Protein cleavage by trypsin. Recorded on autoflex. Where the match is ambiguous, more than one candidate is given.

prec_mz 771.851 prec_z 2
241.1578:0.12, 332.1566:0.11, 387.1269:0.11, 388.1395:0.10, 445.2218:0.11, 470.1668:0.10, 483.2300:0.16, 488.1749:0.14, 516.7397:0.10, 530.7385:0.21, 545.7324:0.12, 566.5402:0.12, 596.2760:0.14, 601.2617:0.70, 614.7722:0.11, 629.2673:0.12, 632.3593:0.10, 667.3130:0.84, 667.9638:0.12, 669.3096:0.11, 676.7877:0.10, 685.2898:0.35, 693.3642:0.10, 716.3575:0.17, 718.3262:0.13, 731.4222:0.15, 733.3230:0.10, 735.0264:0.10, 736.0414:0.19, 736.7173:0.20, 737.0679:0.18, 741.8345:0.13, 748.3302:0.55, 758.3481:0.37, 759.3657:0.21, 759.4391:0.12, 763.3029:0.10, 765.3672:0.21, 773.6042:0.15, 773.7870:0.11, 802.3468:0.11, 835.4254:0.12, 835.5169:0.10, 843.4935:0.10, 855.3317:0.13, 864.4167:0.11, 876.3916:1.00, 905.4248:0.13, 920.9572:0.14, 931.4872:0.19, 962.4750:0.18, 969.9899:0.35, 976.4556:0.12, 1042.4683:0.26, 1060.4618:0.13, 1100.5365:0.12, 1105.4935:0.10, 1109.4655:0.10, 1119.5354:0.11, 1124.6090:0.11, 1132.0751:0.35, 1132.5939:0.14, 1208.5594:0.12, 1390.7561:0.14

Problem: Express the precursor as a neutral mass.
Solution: 1541.687 Da [(m/z − 1.00728) × 2].

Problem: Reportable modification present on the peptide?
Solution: Yes, the peptide carries carbamidomethylation on C1 and oxidation on M13.

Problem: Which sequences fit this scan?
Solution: {"C[Carbamidomethyl]PETLFQPSFIGM[Oxidation]": "strong, 95%"}

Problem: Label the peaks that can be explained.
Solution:
y(4) 483.2300
y(6) +PS 667.3130
b(3) +C[Carbamidomethyl]PE 387.1269
b(4) +T 488.1749
b(5) +L 601.2617
b(6) +F 748.3302
b(7) +Q 876.3916
b(9) +PS 1060.4618
b(4)-H2O 470.1668
b(9)-H2O 1042.4683
internal PSF 332.1566
internal PETLFQ 716.3575

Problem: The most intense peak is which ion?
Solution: At m/z 876.3916 the ion is b(7), which denotes the first 7 residues (CPETLFQ), charge 1+.

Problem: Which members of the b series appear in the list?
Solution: b3, b4, b5, b6, b7 and b9.